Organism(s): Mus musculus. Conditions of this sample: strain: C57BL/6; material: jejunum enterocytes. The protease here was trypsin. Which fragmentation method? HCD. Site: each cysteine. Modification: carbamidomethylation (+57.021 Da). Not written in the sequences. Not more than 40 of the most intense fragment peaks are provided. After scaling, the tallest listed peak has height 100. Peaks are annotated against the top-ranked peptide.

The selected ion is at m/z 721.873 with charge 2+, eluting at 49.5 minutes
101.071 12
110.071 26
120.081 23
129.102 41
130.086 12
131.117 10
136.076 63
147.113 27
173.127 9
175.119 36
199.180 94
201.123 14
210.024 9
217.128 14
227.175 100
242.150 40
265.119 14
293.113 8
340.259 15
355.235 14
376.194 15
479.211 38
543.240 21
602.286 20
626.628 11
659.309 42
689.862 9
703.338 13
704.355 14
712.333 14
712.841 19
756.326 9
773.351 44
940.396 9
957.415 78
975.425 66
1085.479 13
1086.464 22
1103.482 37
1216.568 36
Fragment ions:
ion	m/z
y_1 +R	175.119
y_3 +SN	376.194
y_5 +PE	602.286
y_6 +G	659.309
y_7 +N	773.351
y_8 +W(+15.99)	975.425
y_9 +Q	1103.482
y_10 +I	1216.568
b_2 +LI	227.175
b_3 +I	340.259
y_7-NH3	756.326
y_8-H2O	957.415
y_8-H2O^2	479.211
y_9-H2O	1085.479
y_9-NH3	1086.464
y_9-H2O^2	543.240
a_2	199.180
internal IQ	242.150
internal IIQ	355.235
Q immonium	101.071
Peptide matches:
1. LIIQW(+15.99)NGPESNR (0.90)
Modified residues: oxidation on W5 | Molecular formula: C63H99N19O20 | Monoisotopic mass: 1441.7314 Da | Share of listed intensity explained: 68% | Bonds covered: 8 of 11 | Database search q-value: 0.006 | Protein match: Villin-1 (Vil1, Q62468) | Residues: 173-184 | Taxon: Mus musculus | Order not shown by the fragments: P8-E9, S10-N11